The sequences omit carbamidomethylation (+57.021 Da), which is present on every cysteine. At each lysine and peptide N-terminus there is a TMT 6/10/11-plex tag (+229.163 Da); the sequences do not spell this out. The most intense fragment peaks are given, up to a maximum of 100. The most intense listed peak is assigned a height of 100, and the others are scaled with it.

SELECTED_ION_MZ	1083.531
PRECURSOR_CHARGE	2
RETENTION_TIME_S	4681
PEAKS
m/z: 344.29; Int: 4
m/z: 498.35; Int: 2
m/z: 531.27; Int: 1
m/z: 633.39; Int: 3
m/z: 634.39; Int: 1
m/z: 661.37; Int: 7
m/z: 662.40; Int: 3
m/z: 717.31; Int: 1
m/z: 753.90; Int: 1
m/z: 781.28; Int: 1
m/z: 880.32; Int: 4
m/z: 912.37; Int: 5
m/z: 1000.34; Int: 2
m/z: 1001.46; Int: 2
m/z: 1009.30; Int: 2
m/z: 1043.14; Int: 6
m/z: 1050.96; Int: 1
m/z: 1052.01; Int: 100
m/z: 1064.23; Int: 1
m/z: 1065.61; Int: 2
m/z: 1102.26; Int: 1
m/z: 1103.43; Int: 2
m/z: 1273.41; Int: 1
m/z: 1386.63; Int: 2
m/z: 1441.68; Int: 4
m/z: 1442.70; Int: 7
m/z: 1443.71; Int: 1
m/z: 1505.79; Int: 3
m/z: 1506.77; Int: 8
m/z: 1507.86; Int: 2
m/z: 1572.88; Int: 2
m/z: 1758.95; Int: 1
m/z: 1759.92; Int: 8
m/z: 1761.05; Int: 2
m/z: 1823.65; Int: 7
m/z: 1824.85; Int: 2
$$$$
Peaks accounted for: y13 (1505.79), b1 +N (344.29), b3 +PG (498.35), b4 +Y (661.37), b12 (1442.70), a4 (633.39), b4 iso1 (662.40), b12 iso1 (1443.71)
What it could be: {"NPGYPQSEGLLGECM[Oxidation]IR": "90%"}
Modifications: oxidation on M15
Molecular formula: C89[13C]4H149N24[15N]O30S2
Share of listed intensity explained: 15%
Protein match: Endophilin-A2 (SH3GL1, Q99961)
Location: 83-99
Organism: Homo sapiens

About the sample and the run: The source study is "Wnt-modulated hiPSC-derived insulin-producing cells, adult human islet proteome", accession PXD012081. The biological material was derived from Homo sapiens. The sample: run type: fraction series; material: hiPSC-derived pancreatic endocrine cells and adult pancreatic islets (mixed in TMT pool); extract: basic pH reversed-phase peptide fraction. Protease: trypsin. Measured on Orbitrap Fusion (CID). Low-resolution MS/MS; allow 0.5 m/z on fragment masses.